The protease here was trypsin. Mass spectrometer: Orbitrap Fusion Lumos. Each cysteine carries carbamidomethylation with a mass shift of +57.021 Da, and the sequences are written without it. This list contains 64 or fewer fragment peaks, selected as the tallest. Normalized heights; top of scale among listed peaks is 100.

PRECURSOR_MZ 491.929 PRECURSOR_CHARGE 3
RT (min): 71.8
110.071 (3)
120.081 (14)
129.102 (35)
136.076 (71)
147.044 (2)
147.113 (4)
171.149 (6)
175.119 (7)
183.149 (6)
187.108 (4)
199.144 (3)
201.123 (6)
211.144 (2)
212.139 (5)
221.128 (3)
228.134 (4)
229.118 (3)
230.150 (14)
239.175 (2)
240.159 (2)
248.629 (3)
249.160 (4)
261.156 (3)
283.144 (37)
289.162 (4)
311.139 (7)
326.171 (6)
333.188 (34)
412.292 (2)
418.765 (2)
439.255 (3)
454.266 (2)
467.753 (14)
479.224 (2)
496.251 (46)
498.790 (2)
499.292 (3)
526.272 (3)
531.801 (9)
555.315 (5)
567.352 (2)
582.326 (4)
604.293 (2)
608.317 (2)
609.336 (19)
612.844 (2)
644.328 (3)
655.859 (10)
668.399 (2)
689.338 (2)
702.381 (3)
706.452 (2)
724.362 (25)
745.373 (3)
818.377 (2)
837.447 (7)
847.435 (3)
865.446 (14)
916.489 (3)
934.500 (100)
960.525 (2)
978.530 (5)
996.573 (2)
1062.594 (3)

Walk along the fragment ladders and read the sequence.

For the precursor at m/z 491.929 in charge state 3+, the neutral mass is 1472.765 Da.

y series, reading in from the C-terminus, initial value water plus a proton (19.018):
y1 175.119: +156.101 = R
y3 333.188: +158.069 = a gap that may be A + S, or G + T (this step gives no order)
y4 496.251: +163.063 = Y
y5 609.336: +113.085 = L/I
y6 724.362: +115.026 = D
y7 837.447: +113.085 = L/I
y8 934.500: +97.053 = P
y9 1062.594: +128.094 = K
What remains between the final y ion and the whole peptide (MH+)? 411.18 = an open gap

Stepping through the b ions from the N-terminus, beginning from a proton (1.007):
b2 311.139: +310.132 = a gap that may be F + Y (this step gives no order)
b ion 865.446: +554.307 = an open gap
b ion 978.530: +113.084 = L/I

Given the precursor mass, the b ion at 311.139 and the y ion at 1062.594 break bonds that are 101.05 apart: T

Together the steps give [310.132 Da]TKPLDLY[158.069 Da]R, with each open stretch written as its mass. Each L may be isoleucine.

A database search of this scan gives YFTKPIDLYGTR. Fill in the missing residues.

310.132 Da is YF, whose residues add up to 310.132.
158.069 Da is GT, whose residues add up to 158.069.
The peptide's calculated mass is 1472.766 Da.

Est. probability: 99%
Marked peaks:
  120.081 imm F
  136.076 imm Y
  175.119 y(1)
  183.149 int. PI-CO
  201.123 int. ID-CO
  211.144 int. PI
  212.139 int. TK-H2O
  229.118 int. ID
  230.150 int. TK
  248.629 y(4)++
  283.144 a(2)
  311.139 b(2)
  326.171 int. PID
  333.188 y(3)
  439.255 int. PIDL
  454.266 int. KPID
  467.753 y(8)++
  479.224 y(4)-NH3
  496.251 y(4)
  531.801 y(9)++
  582.326 y(10)++
  609.336 y(5)
  655.859 y(11)++
  724.362 y(6)
  837.447 y(7)
  847.435 b(7)-H2O
  865.446 b(7)
  916.489 y(8)-H2O
  934.500 y(8)
  960.525 b(8)-H2O
  978.530 b(8)
  1062.594 y(9)